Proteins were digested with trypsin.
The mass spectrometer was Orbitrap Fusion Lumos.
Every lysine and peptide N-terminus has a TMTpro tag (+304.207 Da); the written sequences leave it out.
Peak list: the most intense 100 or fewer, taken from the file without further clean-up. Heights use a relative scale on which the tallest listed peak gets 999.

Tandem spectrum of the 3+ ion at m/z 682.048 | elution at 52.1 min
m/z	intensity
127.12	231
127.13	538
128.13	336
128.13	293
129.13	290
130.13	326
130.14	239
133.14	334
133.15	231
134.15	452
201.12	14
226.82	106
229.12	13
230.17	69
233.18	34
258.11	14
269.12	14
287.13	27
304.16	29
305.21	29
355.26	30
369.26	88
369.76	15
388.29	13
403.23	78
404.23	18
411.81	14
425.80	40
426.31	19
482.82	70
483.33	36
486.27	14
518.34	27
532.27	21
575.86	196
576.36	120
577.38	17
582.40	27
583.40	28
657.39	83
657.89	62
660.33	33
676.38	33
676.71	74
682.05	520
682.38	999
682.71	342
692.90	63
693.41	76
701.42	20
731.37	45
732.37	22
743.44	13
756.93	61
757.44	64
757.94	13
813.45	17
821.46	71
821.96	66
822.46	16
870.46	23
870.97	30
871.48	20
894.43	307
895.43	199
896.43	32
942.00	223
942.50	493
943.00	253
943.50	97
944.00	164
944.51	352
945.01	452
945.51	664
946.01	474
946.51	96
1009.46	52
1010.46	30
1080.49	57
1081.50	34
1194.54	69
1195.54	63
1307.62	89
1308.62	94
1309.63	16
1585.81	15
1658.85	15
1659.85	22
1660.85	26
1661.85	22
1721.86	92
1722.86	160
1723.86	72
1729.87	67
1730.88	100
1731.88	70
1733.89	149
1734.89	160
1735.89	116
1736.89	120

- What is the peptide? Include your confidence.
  {"KLNADYAQEVER": "99%"}

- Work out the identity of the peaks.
  304.16: y2; 403.23: y3; 532.27: y4; 660.33: y5; 731.37: y6; 894.43: y7; 1009.46: y8; 1080.49: y9; 1194.54: y10; 1307.62: y11; 369.26: b1^2; 425.80: b2^2; 482.82: b3^2; 518.34: b4^2; 575.86: b5^2; 657.39: b6^2; 692.90: b7^2; 756.93: b8^2; 821.46: b9^2; 287.13: y2-17; 676.38: p-17^3; 682.05: p^3; 305.21: tag ion; 127.12: tag reporter; 127.13: tag reporter; 128.13: tag reporter; 128.13: tag reporter; 129.13: tag reporter; 130.13: tag reporter; 130.14: tag reporter; 133.14: tag reporter; 133.15: tag reporter; 134.15: tag reporter; 369.76: b1^2 isotope; 404.23: y3 isotope; 426.31: b2^2 isotope; 483.33: b3^2 isotope; 576.36: b5^2 isotope; 657.89: b6^2 isotope; 676.71: p-17^3 isotope; 682.38: p^3 isotope; 682.71: p^3 2nd isotope; 693.41: b7^2 isotope; 732.37: y6 isotope; 757.44: b8^2 isotope; 757.94: b8^2 2nd isotope; 821.96: b9^2 isotope; 822.46: b9^2 2nd isotope; 895.43: y7 isotope; 896.43: y7 2nd isotope; 1010.46: y8 isotope; 1081.50: y9 isotope; 1195.54: y10 isotope; 1308.62: y11 isotope; 1309.63: y11 2nd isotope

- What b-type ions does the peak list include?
  b1, b2, b3, b4, b5, b6, b7, b8 and b9.

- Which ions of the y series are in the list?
  y2, y3, y4, y5, y6, y7, y8, y9, y10 and y11.

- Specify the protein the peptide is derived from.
  Chemotaxis protein (Bd0663, Q6MQ24), residues 123 to 134.

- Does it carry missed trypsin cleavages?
  1, located after K1.